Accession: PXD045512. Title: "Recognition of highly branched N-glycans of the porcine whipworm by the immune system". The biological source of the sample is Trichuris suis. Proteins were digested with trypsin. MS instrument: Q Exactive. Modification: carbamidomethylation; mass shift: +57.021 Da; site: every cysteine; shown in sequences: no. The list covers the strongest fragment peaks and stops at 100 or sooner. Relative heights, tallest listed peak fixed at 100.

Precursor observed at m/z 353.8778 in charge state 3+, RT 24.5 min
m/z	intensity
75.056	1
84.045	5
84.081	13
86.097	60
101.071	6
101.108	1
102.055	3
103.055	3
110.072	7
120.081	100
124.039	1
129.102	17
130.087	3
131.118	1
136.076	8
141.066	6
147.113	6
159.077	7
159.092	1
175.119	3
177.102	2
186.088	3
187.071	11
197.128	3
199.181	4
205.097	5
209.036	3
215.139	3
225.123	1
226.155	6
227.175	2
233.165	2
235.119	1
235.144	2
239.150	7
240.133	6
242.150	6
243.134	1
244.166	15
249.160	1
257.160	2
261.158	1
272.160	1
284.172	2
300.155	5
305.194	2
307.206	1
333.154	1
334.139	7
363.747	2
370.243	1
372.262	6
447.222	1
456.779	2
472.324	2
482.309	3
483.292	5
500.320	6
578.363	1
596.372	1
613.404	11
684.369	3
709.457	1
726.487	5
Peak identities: 84.045: imm Q-NH3; 84.081: imm K-NH3; 86.097: imm L/I; 101.071: imm Q; 101.108: imm K; 120.081: imm F; 129.102: y1-H2O; 130.087: y1-NH3; 147.113: y1; 159.077: GQ[Deamidated]-CO internal; 177.102: a2; 187.071: GQ[Deamidated] internal; 199.181: IL-CO internal; 205.097: b2; 215.139: Q[Deamidated]I-CO internal; 226.155: y2-H2O; 227.175: IL internal; 242.150: y4-NH3(2+); 243.134: Q[Deamidated]I internal; 244.166: y2; 257.160: QK internal; 300.155: GQ[Deamidated]I internal; 307.206: y5(2+); 334.139: b3; 363.747: y6(2+); 370.243: LQK internal; 372.262: y3; 447.222: b4; 456.779: y8(2+); 482.309: y4-H2O; 483.292: y4-NH3; 500.320: y4; 596.372: y5-NH3; 613.404: y5; 709.457: y6-NH3; 726.487: y6
Shortlist: {"FGQ[Deamidated]ILQKPK": "near certain, 99%"}
PTMs: deamidation on Q3
Monoisotopic mass: 1058.6124 Da
Matched intensity: 81%
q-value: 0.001
Measured neutral mass: 1058.612 Da